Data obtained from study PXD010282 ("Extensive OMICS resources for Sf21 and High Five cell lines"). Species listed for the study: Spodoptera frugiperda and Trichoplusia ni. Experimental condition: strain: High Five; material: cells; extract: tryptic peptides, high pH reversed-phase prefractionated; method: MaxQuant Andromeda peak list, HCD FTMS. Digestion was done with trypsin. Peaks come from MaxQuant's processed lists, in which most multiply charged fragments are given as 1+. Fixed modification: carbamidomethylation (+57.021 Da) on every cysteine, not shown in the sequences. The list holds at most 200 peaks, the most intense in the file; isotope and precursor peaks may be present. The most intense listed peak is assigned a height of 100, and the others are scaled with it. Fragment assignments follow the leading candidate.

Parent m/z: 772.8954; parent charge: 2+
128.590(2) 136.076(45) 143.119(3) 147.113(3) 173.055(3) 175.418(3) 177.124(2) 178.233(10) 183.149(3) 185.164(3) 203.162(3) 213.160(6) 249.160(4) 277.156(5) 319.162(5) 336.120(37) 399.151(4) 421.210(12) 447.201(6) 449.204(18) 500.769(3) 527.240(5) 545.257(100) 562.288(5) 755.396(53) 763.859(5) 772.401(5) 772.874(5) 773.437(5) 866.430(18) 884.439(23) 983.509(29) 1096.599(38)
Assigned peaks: imm(Y) = 136.076 | y1 = 147.113 | b2 = 173.055 | internal LV-CO = 185.164 | internal LV = 213.160 | internal YI-CO = 249.160 | internal YI = 277.156 | y3 = 319.162 | b3 = 336.120 | internal PEGD = 399.151 | a4 = 421.210 | b4 = 449.204 | y5 = 545.257 | b5 = 562.288 | y7 = 755.396 | y8-H2O = 866.430 | y8 = 884.439 | y9 = 983.509 | y10 = 1096.599
Top hit: GDYILVEPIPEGDK
Certainty: secure
PTMs: none | Theoretical neutral mass: 1543.7770 Da | Intensity explained: 87% | Bonds covered: 9 of 13 | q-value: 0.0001 | Species: Trichoplusia ni | Order taken from the database: G1-D2, P8-I9, P10-E11, G12-D13